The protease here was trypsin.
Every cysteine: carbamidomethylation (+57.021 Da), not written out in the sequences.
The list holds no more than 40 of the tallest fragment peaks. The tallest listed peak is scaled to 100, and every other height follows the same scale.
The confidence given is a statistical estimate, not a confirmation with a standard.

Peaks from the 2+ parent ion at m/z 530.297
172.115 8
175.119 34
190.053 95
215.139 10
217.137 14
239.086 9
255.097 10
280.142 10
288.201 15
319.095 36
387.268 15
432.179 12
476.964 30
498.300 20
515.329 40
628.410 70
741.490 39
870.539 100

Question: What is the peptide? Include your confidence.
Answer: {"(ac)-M(ox)ELLQVLR": "near certain"}

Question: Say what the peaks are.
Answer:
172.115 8 unassigned
175.119 34 y1
190.053 95 b1
215.139 10 unassigned
217.137 14 unassigned
239.086 9 unassigned
255.097 10 b2-CH4SO
280.142 10 unassigned
288.201 15 y2
319.095 36 b2
387.268 15 y3
432.179 12 b3
476.964 30 unassigned
498.300 20 y4-NH3
515.329 40 y4
628.410 70 y5
741.490 39 y6
870.539 100 y7

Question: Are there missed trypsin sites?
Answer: None.

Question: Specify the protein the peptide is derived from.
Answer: NADH dehydrogenase [ubiquinone] 1 alpha subcomplex subunit 12 (NDUFA12, M3Y7J0, Mustela putorius), residues 47 to 54 (other genes whose proteins hold it: 1).